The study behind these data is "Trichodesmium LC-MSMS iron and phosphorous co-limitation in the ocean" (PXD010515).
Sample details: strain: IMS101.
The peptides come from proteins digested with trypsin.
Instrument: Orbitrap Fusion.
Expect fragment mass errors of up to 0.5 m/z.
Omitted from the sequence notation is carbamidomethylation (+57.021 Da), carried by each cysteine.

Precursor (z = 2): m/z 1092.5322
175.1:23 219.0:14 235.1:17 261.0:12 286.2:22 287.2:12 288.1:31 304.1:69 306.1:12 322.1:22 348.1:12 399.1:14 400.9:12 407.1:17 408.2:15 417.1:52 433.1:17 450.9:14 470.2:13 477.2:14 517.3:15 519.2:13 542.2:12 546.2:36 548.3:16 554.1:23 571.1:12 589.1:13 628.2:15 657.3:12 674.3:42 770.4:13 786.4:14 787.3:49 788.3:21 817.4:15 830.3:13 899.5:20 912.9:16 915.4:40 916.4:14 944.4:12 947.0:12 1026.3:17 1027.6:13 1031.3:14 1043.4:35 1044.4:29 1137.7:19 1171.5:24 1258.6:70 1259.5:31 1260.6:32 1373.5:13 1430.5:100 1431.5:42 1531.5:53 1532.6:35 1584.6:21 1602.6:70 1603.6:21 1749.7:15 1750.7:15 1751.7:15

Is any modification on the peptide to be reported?
Negative.

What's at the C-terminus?
It is arginine (R).

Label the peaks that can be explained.
m/z 175.1: y1 +R
m/z 288.1: y2 +L
m/z 417.1: y3 +E
m/z 546.2: y4 +E
m/z 674.3: y5 +Q
m/z 787.3: y6 +L
m/z 915.4: y7 +Q
m/z 1043.4: y8 +Q
m/z 1171.5: y9 +Q
m/z 1258.6: y10 +S
m/z 1373.5: y11 +D
m/z 1430.5: y12 +G
m/z 1531.5: y13 +T
m/z 1602.6: y14 +A
m/z 1749.7: y15 +F
m/z 235.1: b2 +FS
m/z 322.1: b3 +S
m/z 399.1: y3-H2O
m/z 657.3: y5-NH3
m/z 770.4: y6-NH3
m/z 1584.6: y14-H2O
m/z 304.1: b3-H2O
m/z 407.1: a4
m/z 554.1: a5
m/z 788.3: y6 iso1
m/z 916.4: y7 iso1
m/z 1044.4: y8 iso1
m/z 1259.5: y10 iso1
m/z 1431.5: y12 iso1
m/z 1532.6: y13 iso1
m/z 1603.6: y14 iso1

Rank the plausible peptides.
FSSLFATGDSQQQLQEELR
Certainty: 0.99
Alternatives: n/a

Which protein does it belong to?
Co-chaperone DjlA N-terminal domain-containing protein (Tery_1040, Q117B2), residues 44 to 62.